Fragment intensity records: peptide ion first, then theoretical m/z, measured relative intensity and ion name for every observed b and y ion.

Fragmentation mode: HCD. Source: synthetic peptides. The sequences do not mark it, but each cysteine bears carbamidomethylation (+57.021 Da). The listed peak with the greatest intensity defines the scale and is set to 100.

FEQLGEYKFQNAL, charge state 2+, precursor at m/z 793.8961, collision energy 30
132.102(7) <y1>
203.139(11) <y2>
277.118(57) <b2>
317.182(7) <y3>
405.177(100) <b3>
518.261(15) <b4>
575.282(11) <b5>
592.309(4) <y5>
635.809(4) <b10 2+>
704.325(11) <b6>
720.404(19) <y6>
867.388(16) <b7>
883.467(23) <y7>
995.483(4) <b8>
1012.510(10) <y8>
1069.531(48) <y9>
1142.552(4) <b9>
1182.615(23) <y10>
1270.610(8) <b10>

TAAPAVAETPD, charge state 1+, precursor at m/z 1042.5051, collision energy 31
173.092(22) <b2>
231.098(54) <y2>
244.129(15) <b3>
332.145(16) <y3>
341.182(22) <b4>
412.219(59) <b5>
511.287(100) <b6>
582.325(28) <b7>
711.367(30) <b8>
799.383(37) <y8>
812.415(33) <b9>

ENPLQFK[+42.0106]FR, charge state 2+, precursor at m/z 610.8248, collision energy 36
175.119(14) <y1>
244.093(22) <b2>
322.187(13) <y2>
341.146(3) <b3>
489.282(13) <y7 2+>
492.293(21) <y3>
639.361(73) <y4>
767.420(100) <y5>
880.504(41) <y6>
977.557(66) <y7>